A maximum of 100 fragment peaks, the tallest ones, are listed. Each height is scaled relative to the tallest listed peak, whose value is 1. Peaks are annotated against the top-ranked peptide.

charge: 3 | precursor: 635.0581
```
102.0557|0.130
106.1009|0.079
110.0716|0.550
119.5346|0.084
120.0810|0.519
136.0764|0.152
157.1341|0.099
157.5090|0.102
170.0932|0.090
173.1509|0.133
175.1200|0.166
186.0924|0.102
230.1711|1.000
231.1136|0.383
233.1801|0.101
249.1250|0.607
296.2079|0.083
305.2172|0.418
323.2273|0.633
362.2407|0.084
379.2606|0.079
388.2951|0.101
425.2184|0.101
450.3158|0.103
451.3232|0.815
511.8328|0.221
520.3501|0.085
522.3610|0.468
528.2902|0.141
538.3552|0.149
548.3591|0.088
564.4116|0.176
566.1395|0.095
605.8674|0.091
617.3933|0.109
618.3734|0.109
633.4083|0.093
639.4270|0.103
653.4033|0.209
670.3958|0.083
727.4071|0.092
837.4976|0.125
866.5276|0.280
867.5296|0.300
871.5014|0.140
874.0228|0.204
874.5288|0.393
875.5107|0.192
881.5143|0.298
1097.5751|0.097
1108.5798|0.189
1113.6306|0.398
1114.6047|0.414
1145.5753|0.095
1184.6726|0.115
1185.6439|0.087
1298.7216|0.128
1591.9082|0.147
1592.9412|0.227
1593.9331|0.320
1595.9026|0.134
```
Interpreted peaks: 451.3232 -> y1 | 564.4116 -> y2 | 881.5143 -> y5 | 362.2407 -> b1 | 511.8328 -> b4++ | 605.8674 -> b6++ | 670.3958 -> b7++ | 102.0557 -> immonium E | 305.2172 -> whole tag
Ranked matches:
- [TMTpro]-GK[TMTpro]LDGMELK[TMTpro] [0.90]
Mods: a TMTpro tag on the N-terminus, a TMTpro tag on K2 and a TMTpro tag on K9
Formula: C66[13C]21H150N14[15N]6O23S
Calculated mass: 1902.1430 Da
Precursor error: +5.0 ppm
Intensity explained: 17%
Taxon: Mus musculus
Measured neutral mass: 1902.152 Da
Order not shown by the fragments: K2-D4, G5-M6

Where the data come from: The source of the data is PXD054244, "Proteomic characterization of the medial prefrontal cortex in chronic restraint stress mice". The biological source of the sample is Mus musculus. Recorded for this sample: material: medial prefrontal cortex. Protein cleavage by trypsin. Spectra were acquired on Orbitrap Fusion Lumos.